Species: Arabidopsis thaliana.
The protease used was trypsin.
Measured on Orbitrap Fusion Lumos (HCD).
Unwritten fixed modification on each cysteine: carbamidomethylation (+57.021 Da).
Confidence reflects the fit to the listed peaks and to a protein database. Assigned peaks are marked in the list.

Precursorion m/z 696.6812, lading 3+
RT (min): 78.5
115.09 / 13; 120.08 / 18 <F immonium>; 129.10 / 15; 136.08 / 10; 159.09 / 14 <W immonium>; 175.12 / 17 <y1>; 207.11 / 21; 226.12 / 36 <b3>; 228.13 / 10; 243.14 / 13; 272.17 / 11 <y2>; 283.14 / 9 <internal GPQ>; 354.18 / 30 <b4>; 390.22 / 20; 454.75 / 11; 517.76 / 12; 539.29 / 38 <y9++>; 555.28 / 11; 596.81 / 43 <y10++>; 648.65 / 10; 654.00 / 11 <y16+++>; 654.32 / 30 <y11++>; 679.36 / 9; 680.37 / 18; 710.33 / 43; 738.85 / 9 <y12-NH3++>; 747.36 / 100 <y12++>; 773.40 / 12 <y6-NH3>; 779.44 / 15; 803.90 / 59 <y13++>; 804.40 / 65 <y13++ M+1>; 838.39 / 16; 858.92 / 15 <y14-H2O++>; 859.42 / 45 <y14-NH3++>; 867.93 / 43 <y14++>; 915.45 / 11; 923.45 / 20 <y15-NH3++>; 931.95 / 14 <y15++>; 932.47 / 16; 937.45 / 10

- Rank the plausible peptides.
  AGPQQIWDDSTVNTFRPR
Estimated probability: 99%